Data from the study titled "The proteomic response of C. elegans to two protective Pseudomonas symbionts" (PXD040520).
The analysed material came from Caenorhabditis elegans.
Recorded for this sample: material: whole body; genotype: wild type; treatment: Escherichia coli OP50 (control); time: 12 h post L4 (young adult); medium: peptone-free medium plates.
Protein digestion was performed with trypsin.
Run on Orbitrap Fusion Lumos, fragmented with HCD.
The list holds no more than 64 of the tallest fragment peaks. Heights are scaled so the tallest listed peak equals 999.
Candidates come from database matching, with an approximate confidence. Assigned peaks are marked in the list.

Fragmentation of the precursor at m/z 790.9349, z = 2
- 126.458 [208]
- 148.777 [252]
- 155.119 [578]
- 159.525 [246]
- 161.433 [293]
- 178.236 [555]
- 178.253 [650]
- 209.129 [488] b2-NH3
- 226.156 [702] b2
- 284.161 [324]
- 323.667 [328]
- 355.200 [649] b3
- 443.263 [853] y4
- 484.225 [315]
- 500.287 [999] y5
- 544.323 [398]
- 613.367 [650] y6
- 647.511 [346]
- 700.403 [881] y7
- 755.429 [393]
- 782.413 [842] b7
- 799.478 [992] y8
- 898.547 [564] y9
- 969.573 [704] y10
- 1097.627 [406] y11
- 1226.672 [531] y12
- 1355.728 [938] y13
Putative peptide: (+26.02)-AKEEQAVVSLGPQAK
Estimated confidence: low, 40%
Precursor neutral mass: 1579.855 Da